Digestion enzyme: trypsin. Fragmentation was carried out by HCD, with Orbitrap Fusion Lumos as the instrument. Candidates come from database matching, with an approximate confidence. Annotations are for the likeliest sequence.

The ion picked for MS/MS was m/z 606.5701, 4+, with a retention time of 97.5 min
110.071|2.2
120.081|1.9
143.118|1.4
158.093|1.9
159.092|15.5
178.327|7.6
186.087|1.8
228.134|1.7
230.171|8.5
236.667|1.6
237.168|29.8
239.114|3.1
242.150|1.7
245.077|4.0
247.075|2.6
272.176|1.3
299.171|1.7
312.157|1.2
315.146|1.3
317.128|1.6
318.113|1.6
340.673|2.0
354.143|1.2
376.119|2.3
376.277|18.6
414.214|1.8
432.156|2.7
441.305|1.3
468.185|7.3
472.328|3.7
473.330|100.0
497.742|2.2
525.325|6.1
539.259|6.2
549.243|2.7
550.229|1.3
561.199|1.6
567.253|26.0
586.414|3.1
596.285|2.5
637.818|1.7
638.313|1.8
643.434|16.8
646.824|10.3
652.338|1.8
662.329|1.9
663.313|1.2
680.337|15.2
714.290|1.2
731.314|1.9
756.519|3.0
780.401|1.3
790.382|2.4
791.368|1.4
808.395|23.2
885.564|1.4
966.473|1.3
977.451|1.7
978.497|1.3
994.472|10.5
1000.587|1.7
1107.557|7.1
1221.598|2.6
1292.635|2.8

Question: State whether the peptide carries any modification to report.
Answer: Yes, specifically a TMT 6/10/11-plex tag on K19.

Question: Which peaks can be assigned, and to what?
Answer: 473.33 = y_2, 237.17 = y_2²⁺, 567.25 = b_5, 808.40 = b_7, 376.28 = y_1, 643.43 = y_4, 159.09 = Imm-W, 680.34 = b_6, 994.47 = b_8, 646.82 = b_11²⁺, 230.17 = whole tag, 468.19 = b_4, 1107.56 = b_9, 539.26 = a_5, 245.08 = internal DE, 239.11 = b_2, 586.41 = y_3, 756.52 = y_5, 1292.64 = b_11, 549.24 = b_5-H2O, 432.16 = internal NAMD, 247.08 = internal MD, 1221.60 = b_10, 790.38 = b_7-H2O, 376.12 = internal MDE, 497.74 = b_8²⁺, 110.07 = Imm-H, 340.67 = b_6²⁺, 662.33 = b_6-H2O, 158.09 = internal NA-CO, 414.21 = internal WLN, 186.09 = internal NA, 652.34 = a_6, 638.31 = b_11-NH3²⁺, 299.17 = internal LNA, 637.82 = b_11-H2O²⁺, 242.15 = internal IQ, 977.45 = b_8-NH3, 228.13 = internal LN, 1000.59 = y_7, 318.11 = internal AMD, 317.13 = internal NAM, 791.37 = b_7-NH3, 885.56 = y_6, 315.15 = internal QW, 550.23 = b_5-NH3, 780.40 = a_7, 354.14 = b_3, 663.31 = b_6-NH3

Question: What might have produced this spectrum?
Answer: HTDNVIQWLNAMDEIGLPK[TMT6plex]
Assignment confidence: 99%